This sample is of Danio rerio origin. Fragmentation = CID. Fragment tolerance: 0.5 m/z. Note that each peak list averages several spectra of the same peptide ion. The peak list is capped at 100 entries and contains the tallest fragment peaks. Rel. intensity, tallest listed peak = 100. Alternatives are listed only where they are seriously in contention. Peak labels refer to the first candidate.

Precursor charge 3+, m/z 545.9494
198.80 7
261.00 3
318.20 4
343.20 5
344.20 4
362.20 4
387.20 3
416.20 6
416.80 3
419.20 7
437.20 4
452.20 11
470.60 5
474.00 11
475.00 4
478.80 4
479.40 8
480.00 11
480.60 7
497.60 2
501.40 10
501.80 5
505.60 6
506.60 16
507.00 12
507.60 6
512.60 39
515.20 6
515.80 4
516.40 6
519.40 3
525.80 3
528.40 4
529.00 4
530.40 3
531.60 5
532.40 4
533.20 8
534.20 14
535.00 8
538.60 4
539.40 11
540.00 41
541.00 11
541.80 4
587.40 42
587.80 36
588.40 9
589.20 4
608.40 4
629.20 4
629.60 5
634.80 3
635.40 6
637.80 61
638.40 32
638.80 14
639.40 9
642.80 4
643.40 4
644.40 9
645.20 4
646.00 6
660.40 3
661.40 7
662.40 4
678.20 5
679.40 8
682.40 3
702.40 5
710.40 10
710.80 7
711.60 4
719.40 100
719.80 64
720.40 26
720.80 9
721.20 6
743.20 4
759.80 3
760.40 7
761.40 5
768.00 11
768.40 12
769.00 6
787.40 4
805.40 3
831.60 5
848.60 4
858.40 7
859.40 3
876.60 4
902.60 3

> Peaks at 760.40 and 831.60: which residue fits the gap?
The gap comes to 71.20. The residue that fits is alanine (A), residue mass 71.04.

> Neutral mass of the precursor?
Evaluating 3 × (m/z − 1.00728) gives 1634.826 Da.

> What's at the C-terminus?
Lysine (K)

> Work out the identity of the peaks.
{"y4": 419.20, "y5": 533.20, "y6": 661.40, "y7": 760.40, "y8": 831.60, "y9": 902.60, "y9^2": 452.20, "y10^2": 501.40, "y12^2": 587.40, "y13^2": 637.80, "y14^2": 719.40, "y15^2": 768.00, "y15^3": 512.60, "b3": 362.20, "b6": 635.40, "b8": 805.40, "y14-18^2": 710.40, "p-18^3": 540.00, "y6 iso1": 662.40, "y7 iso1": 761.40}

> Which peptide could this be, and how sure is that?
1. TPYTGDVAAVQNSGKK (99%)

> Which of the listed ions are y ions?
y4, y5, y6, y7, y8, y9, y10, y12, y13, y14 and y15.